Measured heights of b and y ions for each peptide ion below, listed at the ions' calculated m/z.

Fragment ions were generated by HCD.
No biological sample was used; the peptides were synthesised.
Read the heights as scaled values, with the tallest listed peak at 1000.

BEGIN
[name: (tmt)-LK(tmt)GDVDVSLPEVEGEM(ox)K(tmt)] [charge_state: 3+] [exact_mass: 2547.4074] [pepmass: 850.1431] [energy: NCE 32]
No.,mz,INTENSITY,assignment
1,543.832,1000,b6++
2,636.882,450,b8++
3,436.784,380,b4++
4,593.366,250,b7++
5,1086.656,140,b6
6,376.276,130,y1
7,693.424,80,b9++
8,709.375,80,y4
9,1272.756,80,b8
10,872.561,70,b4
11,1163.582,60,y8
12,523.311,50,y2
13,838.418,50,y5
14,486.318,40,b5++
15,1185.724,40,b7
16,343.254,30,b1
17,700.512,30,b2
18,806.472,30,b11++
19,937.486,30,y6
20,1385.840,30,b9
21,350.760,20,b2++
22,582.294,20,y8++
23,971.629,20,b5
24,652.354,10,y3
25,1013.559,10,b15++
26,1066.529,10,y7
END

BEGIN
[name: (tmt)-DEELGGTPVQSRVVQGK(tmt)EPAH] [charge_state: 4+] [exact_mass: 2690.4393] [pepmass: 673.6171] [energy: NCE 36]
No.,mz,INTENSITY,assignment
1,156.077,1000,y1
2,603.282,857,b3
3,881.002,786,y14++
4,846.131,643,b20+++
5,830.409,500,b6
6,587.670,357,y14+++
7,324.167,286,y3
8,716.366,286,b4
9,790.101,286,b18+++
10,474.240,214,b2
11,773.388,214,b5
12,782.941,214,y12++
13,931.457,214,b7
14,345.197,143,b1
15,621.353,143,y15+++
16,718.912,143,y11++
17,822.452,143,b19+++
18,832.476,143,y13++
19,988.547,143,y17++
20,747.086,71,b17+++
END

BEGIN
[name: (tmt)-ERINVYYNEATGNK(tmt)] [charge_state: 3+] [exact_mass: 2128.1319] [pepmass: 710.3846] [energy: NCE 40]
No.,mz,INTENSITY,assignment
1,547.340,1000,y3
2,648.388,820,y4
3,641.343,740,b8++
4,705.864,680,b9++
5,376.276,550,y1
6,719.425,510,y5
7,502.790,490,b6++
8,584.322,470,b7++
9,490.319,360,y2
10,1004.573,260,b6
11,421.258,250,b5++
12,371.724,230,b4++
13,841.509,220,b5
14,848.468,190,y6
15,962.510,190,y7
16,741.383,110,b10++
17,359.213,100,b1
18,1125.574,100,y8
19,1167.636,100,b7
20,258.161,90,b2++
21,742.441,90,b4
22,515.314,80,b2
END

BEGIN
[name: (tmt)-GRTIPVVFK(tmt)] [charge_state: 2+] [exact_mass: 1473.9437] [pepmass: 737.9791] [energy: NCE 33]
No.,mz,INTENSITY,assignment
1,376.276,1000,y1
2,818.534,1000,y5
3,523.344,640,y2
4,443.293,370,b2
5,1032.666,360,y7
6,622.413,310,y3
7,952.614,290,b7
8,931.618,280,y6
9,1099.682,280,b8
10,657.424,210,b4
11,550.345,180,b8++
12,594.887,160,y8++
13,853.546,110,b6
END

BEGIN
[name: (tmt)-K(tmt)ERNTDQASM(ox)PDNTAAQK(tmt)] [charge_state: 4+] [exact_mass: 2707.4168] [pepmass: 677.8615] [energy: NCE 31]
No.,mz,INTENSITY,assignment
1,575.371,1000,y3
2,818.430,750,b10++
3,504.334,600,y2
4,376.276,460,y1
5,646.409,420,y4
6,654.663,380,b13+++
7,616.649,330,b12+++
8,688.346,310,b14+++
9,545.956,230,b10+++
10,744.912,230,b9++
11,747.456,160,y5
12,601.848,130,b6++
13,537.293,120,y8++
14,712.025,110,b15+++
15,924.470,110,b12++
16,701.396,100,b8++
17,861.499,90,y6
18,252.671,80,y2++
19,981.491,60,b13++
20,496.944,50,b9+++
21,1032.015,50,b14++
22,288.189,40,y3++
END